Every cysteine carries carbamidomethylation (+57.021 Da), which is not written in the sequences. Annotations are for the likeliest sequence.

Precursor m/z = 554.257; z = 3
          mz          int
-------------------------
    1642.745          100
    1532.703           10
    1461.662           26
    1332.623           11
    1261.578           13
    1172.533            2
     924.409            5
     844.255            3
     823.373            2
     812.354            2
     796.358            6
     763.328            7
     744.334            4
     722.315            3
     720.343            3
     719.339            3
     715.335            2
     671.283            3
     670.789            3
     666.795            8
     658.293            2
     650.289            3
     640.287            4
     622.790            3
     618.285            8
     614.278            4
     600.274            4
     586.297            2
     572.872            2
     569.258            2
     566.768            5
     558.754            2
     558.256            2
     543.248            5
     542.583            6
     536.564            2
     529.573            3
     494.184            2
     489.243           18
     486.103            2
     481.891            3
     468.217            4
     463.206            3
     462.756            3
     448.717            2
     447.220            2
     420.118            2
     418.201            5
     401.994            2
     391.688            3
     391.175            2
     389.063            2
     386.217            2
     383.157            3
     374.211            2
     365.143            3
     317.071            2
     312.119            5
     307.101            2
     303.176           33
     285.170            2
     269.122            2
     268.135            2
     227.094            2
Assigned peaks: 303.18 y2, 418.20 y3, 489.24 y4, 618.29 y5, 719.34 y6, 566.77 y9 2+, 1261.58 y10, 1332.62 y11, 1461.66 y12, 1532.70 y13, 1172.53 b10, 285.17 y2-H2O, 600.27 y5-H2O, 558.26 y9-NH3 2+, 622.79 y10-NH3 2+, 658.29 y11-NH3 2+, 722.32 y12-H2O 2+, 312.12 b3-NH3, 383.16 b4-NH3, 796.36 b7-NH3, 924.41 b8-H2O, 463.21 b8-NH3 2+, 670.79 b12-H2O 2+, 671.28 b12-NH3 2+, 558.75 y9-NH3 2+ iso1
Proposed peptide: QAEAERQETEADQR - confident
Elemental formula: C64H105N23O29 | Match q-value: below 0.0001 | Protein's organism: Caulobacter vibrioides | Observed mass: 1659.749 Da | Residues the ladder does not order: R6-E8, Q13-R14

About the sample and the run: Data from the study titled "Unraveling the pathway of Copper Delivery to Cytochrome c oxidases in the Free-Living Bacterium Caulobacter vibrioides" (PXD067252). Sampled organism(s): Caulobacter vibrioides NA1000. Recorded for this sample: strain: NA1000; material: whole cells. Cleavage enzyme: trypsin. Data were collected on timsTOF Pro.